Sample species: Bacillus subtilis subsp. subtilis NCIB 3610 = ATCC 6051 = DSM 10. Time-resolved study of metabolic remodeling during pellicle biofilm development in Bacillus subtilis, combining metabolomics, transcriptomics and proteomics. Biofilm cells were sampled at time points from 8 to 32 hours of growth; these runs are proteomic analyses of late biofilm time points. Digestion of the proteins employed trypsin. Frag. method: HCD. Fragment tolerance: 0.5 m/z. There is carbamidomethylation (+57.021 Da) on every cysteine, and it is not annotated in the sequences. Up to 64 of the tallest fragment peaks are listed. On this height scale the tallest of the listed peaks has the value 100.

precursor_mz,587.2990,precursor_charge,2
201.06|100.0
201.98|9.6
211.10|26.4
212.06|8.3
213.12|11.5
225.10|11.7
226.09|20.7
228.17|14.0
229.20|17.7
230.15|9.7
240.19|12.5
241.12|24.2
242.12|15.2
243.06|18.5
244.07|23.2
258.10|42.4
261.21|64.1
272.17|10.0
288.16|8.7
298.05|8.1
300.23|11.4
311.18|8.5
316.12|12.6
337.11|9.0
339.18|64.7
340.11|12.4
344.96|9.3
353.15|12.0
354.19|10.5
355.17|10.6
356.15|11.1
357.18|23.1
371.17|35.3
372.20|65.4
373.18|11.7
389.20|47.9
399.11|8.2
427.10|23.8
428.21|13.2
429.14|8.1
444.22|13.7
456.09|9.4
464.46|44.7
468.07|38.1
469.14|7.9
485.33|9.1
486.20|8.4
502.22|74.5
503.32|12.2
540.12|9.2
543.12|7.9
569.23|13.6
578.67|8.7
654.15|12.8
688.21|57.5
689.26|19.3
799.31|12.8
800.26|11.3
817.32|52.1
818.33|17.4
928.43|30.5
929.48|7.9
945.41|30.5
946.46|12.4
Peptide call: EVQEWLQNK
Match confidence: 0.99
Alternatives: none close
PTMs: none
Mass error: +0.7 ppm
Intensity explained: 50%
Backbone bonds with an ion: 6 of 8
Source protein: 2-hydroxy-3-keto-5-methylthiopentenyl-1-phosphate phosphatase (mtnX, O31667)
Protein positions: 219-227
Protein's organism: Bacillus subtilis
Peak labels: 261.21 = y2; 389.20 = y3; 502.22 = y4; 688.21 = y5; 817.32 = y6; 945.41 = y7; 229.20 = b2; 357.18 = b3; 243.06 = y2-H2O; 244.07 = y2-NH3; 371.17 = y3-H2O; 211.10 = b2-H2O; 339.18 = b3-H2O; 201.06 = a2; 503.32 = y4 isotope; 689.26 = y5 isotope; 818.33 = y6 isotope; 946.46 = y7 isotope